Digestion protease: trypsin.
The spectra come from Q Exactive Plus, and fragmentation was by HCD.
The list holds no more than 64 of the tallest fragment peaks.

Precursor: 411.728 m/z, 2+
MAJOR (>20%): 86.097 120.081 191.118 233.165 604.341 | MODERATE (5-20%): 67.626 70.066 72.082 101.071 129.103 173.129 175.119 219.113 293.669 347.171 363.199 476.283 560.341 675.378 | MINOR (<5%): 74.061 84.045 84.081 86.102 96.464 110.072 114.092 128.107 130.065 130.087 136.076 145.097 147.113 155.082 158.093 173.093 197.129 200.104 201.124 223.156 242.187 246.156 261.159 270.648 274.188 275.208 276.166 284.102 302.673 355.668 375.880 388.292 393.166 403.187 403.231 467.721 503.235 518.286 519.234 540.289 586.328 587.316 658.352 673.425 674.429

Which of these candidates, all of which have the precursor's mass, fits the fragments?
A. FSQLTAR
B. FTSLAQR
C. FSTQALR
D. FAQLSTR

D (FAQLSTR).

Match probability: 99%
Identified fragments:
imm. T 74.061
imm. Q-NH3 84.045
imm. L/I 86.097
imm. Q 101.071
imm. F 120.081
y_1-NH3 158.093
int(LS-CO) 173.129
y_1 175.119
a_2 191.118
int(AQ) 200.104
int(LS) 201.124
b_2 219.113
y_2 276.166
y_5-H2O++ 293.669
y_5++ 302.673
b_3 347.171
y_3 363.199
y_4 476.283
y_5-H2O 586.328
y_5-NH3 587.316
y_5 604.341
y_6-NH3 658.352
y_6 675.378